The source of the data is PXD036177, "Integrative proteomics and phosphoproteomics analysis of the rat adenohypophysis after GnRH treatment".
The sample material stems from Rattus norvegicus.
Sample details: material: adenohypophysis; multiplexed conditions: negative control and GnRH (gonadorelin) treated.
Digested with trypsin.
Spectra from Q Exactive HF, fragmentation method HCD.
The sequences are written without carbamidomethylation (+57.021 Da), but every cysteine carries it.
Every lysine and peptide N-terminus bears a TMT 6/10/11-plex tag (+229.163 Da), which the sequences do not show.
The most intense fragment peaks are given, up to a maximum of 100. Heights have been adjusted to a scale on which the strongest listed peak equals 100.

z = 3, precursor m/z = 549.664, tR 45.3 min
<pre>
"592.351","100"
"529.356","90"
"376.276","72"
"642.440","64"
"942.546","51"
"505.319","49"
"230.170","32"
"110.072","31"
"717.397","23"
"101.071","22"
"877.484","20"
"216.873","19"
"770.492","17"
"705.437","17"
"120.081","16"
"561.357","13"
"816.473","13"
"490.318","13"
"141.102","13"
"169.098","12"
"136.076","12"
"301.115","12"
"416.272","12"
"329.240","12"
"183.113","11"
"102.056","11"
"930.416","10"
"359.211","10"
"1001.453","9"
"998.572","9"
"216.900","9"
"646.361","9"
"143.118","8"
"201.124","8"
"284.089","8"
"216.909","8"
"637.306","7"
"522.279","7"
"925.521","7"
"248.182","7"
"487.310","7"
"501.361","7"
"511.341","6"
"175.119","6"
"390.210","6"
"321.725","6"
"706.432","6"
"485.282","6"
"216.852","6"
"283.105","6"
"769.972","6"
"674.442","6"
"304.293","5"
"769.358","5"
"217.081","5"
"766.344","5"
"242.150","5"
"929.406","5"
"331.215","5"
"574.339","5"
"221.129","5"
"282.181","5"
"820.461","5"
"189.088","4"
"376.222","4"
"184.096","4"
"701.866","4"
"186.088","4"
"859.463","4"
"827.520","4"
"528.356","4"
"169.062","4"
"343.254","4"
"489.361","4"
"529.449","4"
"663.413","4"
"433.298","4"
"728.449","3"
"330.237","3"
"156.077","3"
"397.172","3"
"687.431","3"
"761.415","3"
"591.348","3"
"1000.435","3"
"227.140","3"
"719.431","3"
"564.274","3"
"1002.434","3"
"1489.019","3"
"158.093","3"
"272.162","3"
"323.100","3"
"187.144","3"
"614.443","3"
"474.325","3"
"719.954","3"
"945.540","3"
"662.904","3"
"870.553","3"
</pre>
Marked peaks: 101.071: Q immonium, 102.056: E immonium, 158.093: internal-QG-CO, 183.113: internal-SL-H2O, 186.088: internal-QG, 189.088: internal-SE-CO, 201.124: internal-SL, 217.081: internal-SE, 230.170: whole tag, 242.150: internal-LQ, 301.115: internal-QGD, 329.240: b1, 376.276: y1, 416.272: b2, 487.310: y2-H2O, 501.361: a3, 505.319: y2, 511.341: b3-H2O, 529.356: b3, 574.339: y3-H2O, 592.351: y3, 614.443: a4, 642.440: b4, 687.431: y4-H2O, 705.437: y4, 770.492: b5, 820.461: y5, 827.520: b6, 877.484: y6, 925.521: b7-NH3, 942.546: b7
Plausible peptides: {"VSLLQGDLSEK": "99%"}
Chemical formula: C67[13C]8H129N15[15N]2O23; Theoretical neutral mass: 1645.9656 Da; Explained intensity: 59%; Protein match: ELKS/Rab6-interacting/CAST family member 1 (Erc1, Q811U3); Protein positions: 633-643; Taxon: Rattus norvegicus; Neutral mass: 1645.970 Da